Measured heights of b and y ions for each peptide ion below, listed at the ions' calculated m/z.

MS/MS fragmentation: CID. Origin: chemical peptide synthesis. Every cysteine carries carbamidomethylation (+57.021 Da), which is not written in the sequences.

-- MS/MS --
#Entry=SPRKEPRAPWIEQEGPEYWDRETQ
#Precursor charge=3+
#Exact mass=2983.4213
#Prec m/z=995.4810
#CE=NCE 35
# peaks
299.669, int 0.1 = b5^2
341.193, int 2.1 = b3
348.195, int 0.1 = b6^2
377.167, int 0.3 = y3
417.691, int 0.4 = y6^2
426.246, int 2.3 = b7^2
461.764, int 1.6 = b8^2
469.288, int 8.6 = b4
499.222, int 0.8 = y7^2
510.291, int 0.2 = b9^2
533.268, int 23.4 = y4
598.331, int 21.9 = b5
603.331, int 1.1 = b10^2
612.270, int 0.5 = y9^2
648.295, int 2.6 = y5
659.873, int 2.8 = b11^2
695.383, int 1.8 = b6
705.302, int 0.7 = y11^2
769.331, int 0.2 = y12^2
788.423, int 5.2 = b13^2
834.374, int 6.7 = y6
851.485, int 4.4 = b7
852.944, int 39.0 = b14^2
881.455, int 5.8 = b15^2
922.522, int 3.2 = b8
929.982, int 3.1 = b16^2
983.434, int 2.1 = y15^2
997.437, int 2.5 = y7
1019.574, int 0.3 = b9
1031.961, int 0.8 = y16^2
1067.479, int 2.2 = y17^2
1076.035, int 1.5 = b18^2
1126.480, int 1.8 = y8
1145.530, int 1.0 = y18^2
1194.056, int 100.0 = y19^2
1205.654, int 1.8 = b10
1223.533, int 6.6 = y9
1258.578, int 3.1 = y20^2
1280.554, int 22.4 = y10
1304.638, int 0.4 = b21^2
1318.738, int 0.4 = b11
1322.625, int 12.1 = y21^2
1400.676, int 0.2 = y22^2
1409.597, int 3.4 = y11
1419.683, int 0.2 = b23^2
1447.781, int 0.4 = b12
1537.655, int 3.7 = y12
1575.839, int 0.7 = b13
1666.698, int 1.4 = y13
1704.882, int 0.1 = b14
1779.782, int 0.8 = y14
1858.956, int 0.2 = b16
1965.861, int 0.1 = y15

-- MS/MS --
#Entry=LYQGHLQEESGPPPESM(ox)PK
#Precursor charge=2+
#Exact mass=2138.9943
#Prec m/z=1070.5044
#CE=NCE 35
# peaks
391.201, int 18.6 = y3
405.213, int 1.9 = b3
462.235, int 2.6 = b4
478.231, int 19.8 = y9^2
478.233, int 19.8 = y4
521.747, int 1.5 = y10^2
586.269, int 1.1 = y11^2
599.294, int 38.4 = b5
607.276, int 2.0 = y5
621.791, int 1.0 = b11^2
650.790, int 0.4 = y12^2
670.318, int 3.6 = b12^2
704.328, int 24.2 = y6
712.378, int 85.0 = b6
767.370, int 2.0 = b14^2
801.381, int 26.9 = y7
831.892, int 5.9 = b15^2
839.891, int 18.1 = y15^2
840.436, int 83.1 = b7
868.401, int 47.5 = y16^2
875.408, int 2.6 = b16^2
898.434, int 100.0 = y8
948.925, int 8.0 = b17^2
955.455, int 79.9 = y9
969.479, int 56.8 = b8
997.452, int 4.8 = b18^2
1013.962, int 12.4 = y18^2
1042.487, int 68.3 = y10
1098.521, int 67.6 = b9
1171.530, int 50.2 = y11
1185.553, int 50.7 = b10
1242.575, int 83.4 = b11
1300.573, int 45.2 = y12
1339.628, int 20.7 = b12
1428.631, int 45.4 = y13
1436.680, int 13.3 = b13
1533.733, int 3.2 = b14
1541.715, int 37.2 = y14
1662.776, int 35.1 = b15
1735.796, int 14.1 = y16
1749.808, int 7.0 = b16
1863.854, int 1.3 = y17
1896.843, int 19.9 = b17

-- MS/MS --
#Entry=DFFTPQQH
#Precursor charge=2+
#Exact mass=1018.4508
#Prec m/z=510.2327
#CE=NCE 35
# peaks
156.077, int 6.5 = y1
255.127, int 3.5 = y4^2
263.103, int 42.6 = b2
284.135, int 6.7 = y2
305.651, int 1.1 = y5^2
379.185, int 55.2 = y6^2
410.171, int 51.2 = b3
412.194, int 2.7 = y3
452.719, int 5.7 = y7^2
509.247, int 0.1 = y4
608.271, int 1.5 = b5
610.294, int 100.0 = y5
736.330, int 1.6 = b6
757.363, int 78.1 = y6
864.389, int 2.4 = b7
904.431, int 0.1 = y7

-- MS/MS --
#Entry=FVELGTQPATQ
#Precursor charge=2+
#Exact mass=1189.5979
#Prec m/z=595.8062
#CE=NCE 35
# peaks
489.271, int 1.7 = b4
544.273, int 4.9 = y5
546.292, int 2.4 = b5
645.320, int 1.1 = y6
647.340, int 4.7 = b6
702.342, int 1.9 = y7
775.398, int 14.3 = b7
815.426, int 3.3 = y8
872.451, int 100.0 = b8
943.488, int 1.8 = b9
944.468, int 0.9 = y9
1043.537, int 10.9 = y10
1044.536, int 6.2 = b10

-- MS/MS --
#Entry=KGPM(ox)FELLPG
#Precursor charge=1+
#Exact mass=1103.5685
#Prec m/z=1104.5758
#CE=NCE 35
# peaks
399.260, int 0.1 = y4
430.212, int 0.2 = b4
528.303, int 0.1 = y5
577.280, int 1.4 = b5
675.371, int 0.3 = y6
706.323, int 3.1 = b6
819.407, int 9.3 = b7
822.407, int 0.2 = y7
919.459, int 0.9 = y8
932.491, int 100.0 = b8
976.481, int 0.9 = y9
1029.544, int 2.9 = b9